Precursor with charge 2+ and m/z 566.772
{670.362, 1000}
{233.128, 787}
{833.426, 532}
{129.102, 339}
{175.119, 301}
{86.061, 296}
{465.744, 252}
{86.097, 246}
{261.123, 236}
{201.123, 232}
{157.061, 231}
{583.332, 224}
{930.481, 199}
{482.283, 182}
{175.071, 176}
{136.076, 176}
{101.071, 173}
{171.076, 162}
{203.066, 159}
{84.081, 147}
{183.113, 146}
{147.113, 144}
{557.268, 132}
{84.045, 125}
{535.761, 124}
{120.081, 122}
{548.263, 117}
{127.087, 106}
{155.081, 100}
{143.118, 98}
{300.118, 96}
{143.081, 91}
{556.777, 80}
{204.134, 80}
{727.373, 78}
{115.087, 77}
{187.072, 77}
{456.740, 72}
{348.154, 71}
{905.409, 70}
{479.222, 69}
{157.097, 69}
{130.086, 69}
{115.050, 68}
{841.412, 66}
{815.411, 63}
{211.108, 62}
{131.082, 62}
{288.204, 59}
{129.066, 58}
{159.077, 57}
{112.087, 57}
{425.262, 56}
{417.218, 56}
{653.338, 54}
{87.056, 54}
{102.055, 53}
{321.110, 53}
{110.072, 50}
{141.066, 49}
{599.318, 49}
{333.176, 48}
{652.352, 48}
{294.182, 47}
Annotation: 86.097 immonium L/I | 110.072 immonium H | 112.087 immonium R-17 | 131.082 int. TG-28 | 136.076 immonium Y | 141.066 int. TG-18 | 159.077 int. TG | 175.071 a2 | 175.119 y1 | 203.066 b2 | 233.128 int. PY-28 | 261.123 int. PY | 288.204 y2 | 300.118 b3 | 348.154 int. PYS | 417.218 y7^2 | 425.262 y3 | 456.740 y8-18^2 | 465.744 y8^2 | 482.283 y4 | 583.332 y5 | 652.352 y6-18 | 653.338 y6-17 | 670.362 y6 | 815.411 y7-18 | 833.426 y7 | 930.481 y8
Proposed sequence: SDPYSTGHLR
Assignment confidence: very high
Molecular formula: C48H73N15O17; Calculated mass: 1131.5309 Da; Intensity explained: 56%; Bonds covered: 8 of 9; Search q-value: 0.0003; From protein: Bromodomain-containing protein 4 (BRD4, O60885); Protein's organism: Homo sapiens; Neutral mass: 1131.529 Da; Stretches of unproven order: S1-D2

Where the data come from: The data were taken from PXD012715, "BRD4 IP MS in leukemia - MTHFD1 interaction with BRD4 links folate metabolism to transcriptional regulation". The sample under study is from Homo sapiens. The sample: material: nuclear extract of leukemia cells; treatment: IgG control pull-down; extract: BRD4 immunopurification, on-bead digest. The proteins were cleaved with trypsin. For these measurements the instrument was Q Exactive and fragmentation was done by HCD.